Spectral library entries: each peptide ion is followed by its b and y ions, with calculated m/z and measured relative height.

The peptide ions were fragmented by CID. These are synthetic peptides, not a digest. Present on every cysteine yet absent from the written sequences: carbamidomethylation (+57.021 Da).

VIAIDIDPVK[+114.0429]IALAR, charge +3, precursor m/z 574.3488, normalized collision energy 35
754.943 100.00 y13++
662.883 14.00 y11++
491.314 13.00 y8++
719.425 12.00 y12++
213.160 10.00 b2+
430.277 6.00 y4+
284.197 5.00 b3+
543.361 5.00 y5+
605.369 5.00 y10++
740.419 5.00 b7+
359.240 4.00 y3+
393.253 4.00 y6++
548.827 4.00 y9++
811.485 4.00 y14++
625.392 3.00 b6+
397.281 2.00 b4+
512.308 2.00 b5+
681.903 2.00 b12++
936.540 2.00 b9+
981.620 2.00 y8+
246.156 1.00 y2+
589.843 1.00 b10++
646.385 1.00 b11++
738.445 1.00 b13++

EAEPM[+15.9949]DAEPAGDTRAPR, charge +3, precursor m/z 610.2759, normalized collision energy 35
750.349 100.00 y14++
470.752 52.00 y9++
535.273 32.01 y10++
628.305 24.00 y12++
570.791 16.00 y11++
300.682 8.00 y5++
330.130 8.00 b3+
814.870 8.00 y15++
701.823 4.00 y13++

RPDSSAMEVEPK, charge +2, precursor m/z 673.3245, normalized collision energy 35
1102.483 100.00 b10+
244.166 31.01 y2+
874.372 30.00 b8+
977.461 21.00 y9+
973.441 16.00 b9+
369.188 15.00 b3+
472.277 13.00 y4+
1092.488 10.00 y10+
254.161 8.00 b2+
437.690 4.00 b8++
745.330 4.00 b7+
1189.541 4.00 y11+
487.224 3.00 b9++
551.745 3.00 b10++
614.289 3.00 b6+
373.208 2.00 y3+
601.319 2.00 y5+
456.220 1.00 b4+
543.252 1.00 b5+
600.272 1.00 b11++
890.429 1.00 y8+

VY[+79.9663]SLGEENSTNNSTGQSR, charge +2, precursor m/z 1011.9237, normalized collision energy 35
1165.519 100.00 y11+
1051.476 99.02 y10+
1480.626 91.02 y14+
840.875 85.99 y16++
1294.562 81.98 y12+
863.397 75.00 y8+
972.371 73.00 b8+
749.354 70.02 y7+
635.311 66.02 y6+
964.444 62.99 y9+
447.231 50.00 y4+
548.279 48.00 y5+
430.137 42.99 b3+
1388.537 42.99 b12+
858.328 38.99 b7+
1593.710 36.01 y15+
962.389 31.01 y17++
1274.494 31.01 b11+
1423.604 30.00 y13+
543.221 29.00 b4+
729.286 28.00 b6+
1576.616 28.00 b14+
343.105 26.00 b2+
1680.742 26.00 y16+
1475.569 22.00 b13+
1059.403 20.00 b9+
1761.696 18.01 b16+
600.243 16.00 b5+
1160.451 12.00 b10+
390.210 11.00 y3+
1633.638 7.00 b15+
1848.728 7.00 b17+
797.359 6.00 y15++
526.242 4.00 y10++
740.817 4.00 y14++
712.306 3.00 y13++
482.726 2.00 y9++
583.263 1.00 y11++

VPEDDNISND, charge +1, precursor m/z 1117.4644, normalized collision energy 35
783.352 100.00 b7+
984.427 68.99 b9+
1018.396 39.99 y9+
670.268 24.00 b6+
556.225 18.01 b5+
870.384 15.00 b8+
441.198 6.00 b4+
921.343 6.00 y8+
677.274 4.00 y6+
792.301 4.00 y7+
562.247 3.00 y5+

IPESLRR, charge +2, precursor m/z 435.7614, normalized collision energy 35
379.219 100.00 y6++
427.219 28.00 b4+
175.119 13.00 y1+
266.172 13.00 y4++
696.404 12.00 b6+
331.220 9.00 y2+
531.336 8.00 y4+
660.379 5.00 y5+
340.187 4.00 b3+
211.144 3.00 b2+
757.432 3.00 y6+
348.706 1.00 b6++
444.304 1.00 y3+

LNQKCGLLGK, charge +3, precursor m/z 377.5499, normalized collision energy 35
317.218 100.00 y3+
487.324 87.99 y5+
509.279 77.00 y9++
242.648 52.98 b4++
322.663 48.00 b5++
407.716 38.99 b7++
204.134 25.00 y2+
430.302 22.00 y4+
324.181 18.01 y6++
464.258 17.00 b8++
351.174 11.00 b6++
647.354 10.00 y6+
356.193 9.00 b3+
484.288 9.00 b4+
388.228 8.00 y7++
147.113 6.00 y1+
215.655 5.00 y4++
244.166 4.00 y5++
452.258 4.00 y8++
492.768 4.00 b9++
701.340 4.00 b6+
814.424 4.00 b7+
644.318 3.00 b5+
159.113 2.00 y3++
775.449 2.00 y7+
228.134 1.00 b2+

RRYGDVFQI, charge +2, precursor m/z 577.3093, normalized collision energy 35
324.664 100.00 b5++
511.762 60.01 b8++
648.321 42.99 b5+
447.733 28.00 b7++
506.297 12.00 y4+
374.198 10.00 b6++
260.160 9.00 y2+
533.294 9.00 b4+
407.229 7.00 y3+
313.210 5.00 b2+
499.259 5.00 y8++
476.273 3.00 b3+
747.390 3.00 b6+
894.458 3.00 b7+
267.151 2.00 b4++
841.409 2.00 y7+
997.510 2.00 y8+